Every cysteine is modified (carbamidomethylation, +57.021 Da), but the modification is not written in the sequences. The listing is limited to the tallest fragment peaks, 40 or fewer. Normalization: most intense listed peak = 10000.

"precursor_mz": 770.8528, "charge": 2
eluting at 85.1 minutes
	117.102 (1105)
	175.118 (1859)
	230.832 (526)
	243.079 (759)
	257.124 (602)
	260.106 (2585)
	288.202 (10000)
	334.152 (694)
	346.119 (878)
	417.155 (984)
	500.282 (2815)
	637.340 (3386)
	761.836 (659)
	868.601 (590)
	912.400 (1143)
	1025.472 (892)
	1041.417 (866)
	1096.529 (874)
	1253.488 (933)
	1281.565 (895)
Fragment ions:
m/z 175.118: y1
m/z 288.202: y2
m/z 500.282: y4
m/z 637.340: y5
m/z 912.400: y7
m/z 1025.472: y8
m/z 1096.529: y9
m/z 260.106: b2
m/z 1041.417: b9
m/z 1253.488: b11
m/z 761.836: precursor-H2O(2+)
m/z 257.124: GQA internal
m/z 346.119: CGQ internal
m/z 417.155: CGQA internal
Rank 1: VCGQAICDHPDIR, firm, 99%
Theoretical neutral mass: 1539.6922 Da
Mass error: -0.8 ppm
Explained intensity: 86%
Bonds covered: 8 of 12
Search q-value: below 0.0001
Protein: 10-formyltetrahydrofolate dehydrogenase (TRIADDRAFT_37496, B3RUH8)
Position in protein: 650-662
Residues the ladder does not order: V1-C2, G3-Q4, C7-D8, P10-D11

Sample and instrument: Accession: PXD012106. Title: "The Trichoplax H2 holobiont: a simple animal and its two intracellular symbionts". This sample is of Trichoplax sp. H2 origin. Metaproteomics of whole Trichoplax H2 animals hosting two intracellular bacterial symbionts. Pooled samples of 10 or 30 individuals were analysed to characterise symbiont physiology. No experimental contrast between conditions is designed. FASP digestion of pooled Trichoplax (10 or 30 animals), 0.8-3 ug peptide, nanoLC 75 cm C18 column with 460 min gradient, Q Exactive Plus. Sample details: material: whole animals. The sample was digested using trypsin. Ions fragmented via HCD.